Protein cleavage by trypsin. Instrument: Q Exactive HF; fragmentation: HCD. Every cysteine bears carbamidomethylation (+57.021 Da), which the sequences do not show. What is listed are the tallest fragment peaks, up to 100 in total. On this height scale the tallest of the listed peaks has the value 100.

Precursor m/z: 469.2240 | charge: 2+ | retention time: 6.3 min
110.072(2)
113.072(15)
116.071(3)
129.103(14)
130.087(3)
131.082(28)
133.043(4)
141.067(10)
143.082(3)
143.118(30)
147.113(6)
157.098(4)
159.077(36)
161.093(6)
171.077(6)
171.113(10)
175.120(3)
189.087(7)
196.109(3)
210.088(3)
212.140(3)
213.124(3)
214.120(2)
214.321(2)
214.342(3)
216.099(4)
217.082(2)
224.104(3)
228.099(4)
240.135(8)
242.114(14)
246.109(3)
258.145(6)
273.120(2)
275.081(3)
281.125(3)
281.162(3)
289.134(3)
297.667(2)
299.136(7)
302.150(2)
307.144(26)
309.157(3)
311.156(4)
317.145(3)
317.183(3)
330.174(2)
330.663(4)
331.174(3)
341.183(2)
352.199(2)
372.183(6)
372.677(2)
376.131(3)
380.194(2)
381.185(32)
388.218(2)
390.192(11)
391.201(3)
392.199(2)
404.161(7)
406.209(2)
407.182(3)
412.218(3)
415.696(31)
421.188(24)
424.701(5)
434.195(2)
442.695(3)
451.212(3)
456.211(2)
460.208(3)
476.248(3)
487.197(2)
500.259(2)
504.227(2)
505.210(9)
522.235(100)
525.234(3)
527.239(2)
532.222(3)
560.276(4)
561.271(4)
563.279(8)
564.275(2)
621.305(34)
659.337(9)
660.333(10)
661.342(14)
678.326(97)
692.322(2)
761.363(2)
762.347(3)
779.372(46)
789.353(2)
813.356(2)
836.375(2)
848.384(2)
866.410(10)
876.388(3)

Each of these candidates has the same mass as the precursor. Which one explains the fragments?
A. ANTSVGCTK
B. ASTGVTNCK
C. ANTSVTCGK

B; ASTGVTNCK. Matches (b and y ions) = 3 for A, 12 for B and 3 for C.

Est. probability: 99%
Peak annotations: y1-H2O = 129.103, y1-NH3 = 130.087, a2 = 131.082, Imm-C(cam) = 133.043, b2-H2O = 141.067, y1 = 147.113, int GV = 157.098, b2 = 159.077, int ST-CO = 161.093, int ST-H2O = 171.077, int ST = 189.087, int TN = 216.099, int TGV-H2O = 240.135, b3-H2O = 242.114, int TGV = 258.145, int NC = 275.081, y2-H2O = 289.134, b4-H2O = 299.136, y5-H2O 2+ = 302.150, y2 = 307.144, y5 2+ = 311.156, b4 = 317.145, y6-H2O 2+ = 330.663, int TNC = 376.131, y7-H2O 2+ = 381.185, y7 2+ = 390.192, y3-NH3 = 404.161, y3 = 421.188, y8-H2O 2+ = 424.701, y4-H2O = 504.227, y4-NH3 = 505.210, y4 = 522.235, y5 = 621.305, y6 = 678.326, y7-H2O = 761.363, y7-NH3 = 762.347, y7 = 779.372, y8 = 866.410
Likely also present: TGSESSVDR [z=2] - y1 = 175.120, b3 = 246.109, y4 = 476.248, y5 = 563.279, y6 = 692.322, y8 = 836.375